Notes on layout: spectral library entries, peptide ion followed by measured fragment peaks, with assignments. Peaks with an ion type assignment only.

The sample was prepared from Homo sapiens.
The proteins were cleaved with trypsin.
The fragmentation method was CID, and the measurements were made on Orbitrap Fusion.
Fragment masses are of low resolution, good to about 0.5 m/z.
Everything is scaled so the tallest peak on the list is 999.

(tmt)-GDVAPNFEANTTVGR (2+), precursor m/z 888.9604
287.2 : 34 [b1]
402.3 : 741 [b2]
403.3 : 51 [b2 iso1]
432.3 : 23 [y4]
473.4 : 87 [a3]
501.3 : 378 [b3]
502.3 : 29 [b3 iso1]
533.3 : 27 [y5]
544.3 : 96 [a4]
572.3 : 618 [b4]
573.3 : 49 [b4 iso1]
629.3 : 22 [y6-H2O]
647.3 : 39 [y6]
718.3 : 284 [y7]
719.5 : 40 [y7 iso1]
783.5 : 135 [b6]
829.3 : 23 [y8-H2O]
847.3 : 67 [y8]
848.4 : 35 [y8 iso1]
880.2 : 368 [parent-H2O²⁺]
930.3 : 106 [b7]
931.4 : 17 [b7 iso1]
994.3 : 62 [y9]
1059.6 : 345 [b8]
1108.5 : 71 [y10]
1130.5 : 114 [b9]
1205.3 : 999 [y11]
1206.4 : 294 [y11 iso1]
1276.4 : 366 [y12]
1277.5 : 86 [y12 iso1]
1345.5 : 30 [b11]
1358.5 : 23 [y13-NH3]
1375.6 : 510 [y13]
1376.7 : 135 [y13 iso1]
1428.6 : 18 [b12-H2O]
1446.7 : 31 [b12]
1472.7 : 22 [y14-H2O]
1490.8 : 61 [y14]
1545.8 : 25 [b13]
Assignment confidence: 0.99